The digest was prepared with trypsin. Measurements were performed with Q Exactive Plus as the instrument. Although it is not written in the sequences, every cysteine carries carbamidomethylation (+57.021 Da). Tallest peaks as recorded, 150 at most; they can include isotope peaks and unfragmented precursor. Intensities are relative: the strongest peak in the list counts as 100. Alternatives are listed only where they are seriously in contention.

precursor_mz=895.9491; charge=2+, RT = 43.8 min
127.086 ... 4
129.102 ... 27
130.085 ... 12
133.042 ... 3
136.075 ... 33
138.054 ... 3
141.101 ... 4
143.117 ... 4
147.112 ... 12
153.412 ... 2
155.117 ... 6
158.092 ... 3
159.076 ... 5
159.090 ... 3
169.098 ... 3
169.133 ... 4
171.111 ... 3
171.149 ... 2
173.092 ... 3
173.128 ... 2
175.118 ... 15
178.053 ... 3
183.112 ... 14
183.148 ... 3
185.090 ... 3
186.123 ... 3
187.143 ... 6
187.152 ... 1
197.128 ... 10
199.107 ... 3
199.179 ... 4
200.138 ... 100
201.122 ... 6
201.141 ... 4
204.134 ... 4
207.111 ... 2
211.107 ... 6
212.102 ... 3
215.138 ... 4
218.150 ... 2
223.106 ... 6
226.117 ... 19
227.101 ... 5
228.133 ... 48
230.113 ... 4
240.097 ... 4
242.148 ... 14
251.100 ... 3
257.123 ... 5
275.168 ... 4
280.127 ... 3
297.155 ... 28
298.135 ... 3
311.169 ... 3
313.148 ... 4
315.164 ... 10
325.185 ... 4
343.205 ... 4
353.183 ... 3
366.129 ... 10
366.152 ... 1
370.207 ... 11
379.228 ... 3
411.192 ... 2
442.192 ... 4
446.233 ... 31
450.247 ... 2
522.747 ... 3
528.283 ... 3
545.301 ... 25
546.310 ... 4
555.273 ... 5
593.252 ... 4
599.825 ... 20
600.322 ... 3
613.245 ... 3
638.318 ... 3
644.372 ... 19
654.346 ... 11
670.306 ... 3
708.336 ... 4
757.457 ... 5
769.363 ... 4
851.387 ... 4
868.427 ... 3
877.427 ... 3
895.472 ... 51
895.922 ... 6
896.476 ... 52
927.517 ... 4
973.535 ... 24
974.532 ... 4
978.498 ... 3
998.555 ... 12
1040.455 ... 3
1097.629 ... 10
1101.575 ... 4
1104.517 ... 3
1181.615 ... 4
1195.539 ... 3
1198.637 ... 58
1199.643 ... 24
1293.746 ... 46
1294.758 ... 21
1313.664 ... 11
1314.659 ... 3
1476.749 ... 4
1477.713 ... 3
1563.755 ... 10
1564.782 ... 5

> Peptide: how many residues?
Residue count: 17.

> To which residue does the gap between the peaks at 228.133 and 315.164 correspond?
The two peaks differ by 87.031; this matches serine (S), residue mass 87.032.

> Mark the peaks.
147.112 y(1), 218.150 y(2), 275.168 y(3), 446.233 y(5), 545.301 y(6), 644.372 y(7), 757.457 y(8), 379.228 y(8)^2, 973.535 y(10), 1101.575 y(11), 1198.637 y(12), 599.825 y(12)^2, 1313.664 y(13), 1476.749 y(14), 1563.755 y(15), 228.133 b(2), 315.164 b(3), 593.252 b(5), 129.102 y(1)-H2O, 130.085 y(1)-NH3, 201.122 y(2)-NH3, 528.283 y(6)-NH3, 1181.615 y(12)-NH3, 211.107 b(2)-NH3, 297.155 b(3)-H2O, 298.135 b(3)-NH3, 200.138 a(2), 223.106 SY-CO internal, 226.117 PQ internal, 251.100 SY internal, 313.148 PQS internal, 366.129 SYD internal, 370.207 VVGN internal, 442.192 PQSE internal, 555.273 PQSEI internal, 654.346 PQSEIV internal, 136.075 imm(Y), 201.141 a(2) isotope, 600.322 y(12)^2 isotope, 974.532 y(10) isotope, 1199.643 y(12) isotope, 1314.659 y(13) isotope

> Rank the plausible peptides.
NISYDPQSEIVVGNGAK [99%]

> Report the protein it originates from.
Aminotransferase class I/classII large domain-containing protein (PTTT1_LOCUS17543, A0A8J9X1L4), residues 149 to 165.